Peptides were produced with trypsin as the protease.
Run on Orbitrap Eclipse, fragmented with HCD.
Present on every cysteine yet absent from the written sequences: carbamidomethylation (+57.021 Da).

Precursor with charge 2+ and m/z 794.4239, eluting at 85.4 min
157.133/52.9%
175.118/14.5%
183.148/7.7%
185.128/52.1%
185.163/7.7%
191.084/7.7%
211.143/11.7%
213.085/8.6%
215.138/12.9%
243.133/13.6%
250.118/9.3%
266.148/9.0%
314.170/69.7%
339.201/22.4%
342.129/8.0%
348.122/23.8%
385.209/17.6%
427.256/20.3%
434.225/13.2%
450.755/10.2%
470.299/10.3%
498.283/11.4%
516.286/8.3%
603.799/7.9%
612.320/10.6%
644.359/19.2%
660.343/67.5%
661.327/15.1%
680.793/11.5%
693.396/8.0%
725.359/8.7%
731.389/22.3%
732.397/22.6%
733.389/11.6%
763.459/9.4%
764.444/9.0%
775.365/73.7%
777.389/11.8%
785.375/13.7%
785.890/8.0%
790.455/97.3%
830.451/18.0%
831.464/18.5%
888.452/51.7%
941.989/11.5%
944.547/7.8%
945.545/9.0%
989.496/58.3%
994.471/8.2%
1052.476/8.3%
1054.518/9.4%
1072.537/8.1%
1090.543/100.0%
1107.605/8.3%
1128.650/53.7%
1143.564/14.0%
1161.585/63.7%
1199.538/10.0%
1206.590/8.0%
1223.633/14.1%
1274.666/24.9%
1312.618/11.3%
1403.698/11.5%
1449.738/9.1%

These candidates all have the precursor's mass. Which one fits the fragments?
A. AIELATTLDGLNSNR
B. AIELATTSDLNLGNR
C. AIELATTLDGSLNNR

Choice C (AIELATTLDGSLNNR).

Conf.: 90%
Assignments: 175.118 (y1), 516.286 (y4), 660.343 (y6), 775.365 (y7), 888.452 (y8), 989.496 (y9), 1090.543 (y10), 1161.585 (y11), 1274.666 (y12), 1403.698 (y13), 185.128 (b2), 314.170 (b3), 427.256 (b4), 498.283 (b5), 1072.537 (b11), 1143.564 (y11-H2O), 157.133 (a2), 215.138 (internal TL), 243.133 (internal IE)